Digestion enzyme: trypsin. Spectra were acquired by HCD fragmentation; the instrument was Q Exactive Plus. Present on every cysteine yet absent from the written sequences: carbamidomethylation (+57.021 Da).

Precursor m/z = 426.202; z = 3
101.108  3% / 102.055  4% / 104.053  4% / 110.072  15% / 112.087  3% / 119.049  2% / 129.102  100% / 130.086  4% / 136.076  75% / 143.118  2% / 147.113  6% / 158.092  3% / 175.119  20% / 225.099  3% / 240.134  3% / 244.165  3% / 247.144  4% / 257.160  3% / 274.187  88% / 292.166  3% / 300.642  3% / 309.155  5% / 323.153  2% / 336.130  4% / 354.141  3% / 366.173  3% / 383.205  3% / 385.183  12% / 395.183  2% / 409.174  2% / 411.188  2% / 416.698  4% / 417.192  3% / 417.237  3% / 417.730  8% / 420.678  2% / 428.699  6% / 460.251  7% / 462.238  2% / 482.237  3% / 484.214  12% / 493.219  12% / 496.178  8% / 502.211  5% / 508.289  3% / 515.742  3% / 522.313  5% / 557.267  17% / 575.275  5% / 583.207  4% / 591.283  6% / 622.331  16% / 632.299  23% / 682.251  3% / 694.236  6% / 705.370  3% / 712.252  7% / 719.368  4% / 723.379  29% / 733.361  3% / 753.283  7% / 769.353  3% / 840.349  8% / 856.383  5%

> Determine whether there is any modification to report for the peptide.
No reportable modification.

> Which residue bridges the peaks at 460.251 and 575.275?
The spacing of 115.024 matches aspartate (D), whose residue mass is 115.027.

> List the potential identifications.
- YKESHGDADVR (confidence 0.99)

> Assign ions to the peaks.
175.119 [y1+]; 274.187 [y2+]; 460.251 [y4+]; 575.275 [y5+]; 632.299 [y6+]; 769.353 [y7+]; 385.183 [y7++]; 856.383 [y8+]; 428.699 [y8++]; 493.219 [y9++]; 557.267 [y10++]; 292.166 [b2+]; 323.153 [b5++]; 409.174 [b7++]; 502.211 [b9++]; 158.092 [y1-NH3+]; 257.160 [y2-NH3+]; 484.214 [y9-H2O++]; 225.099 [internal SH]; 336.130 [internal ESH-H2O]; 354.141 [internal ESH]; 482.237 [internal KESH]; 101.108 [K immonium]; 102.055 [E immonium]; 110.072 [H immonium]; 112.087 [R-NH3 immonium]; 136.076 [Y immonium]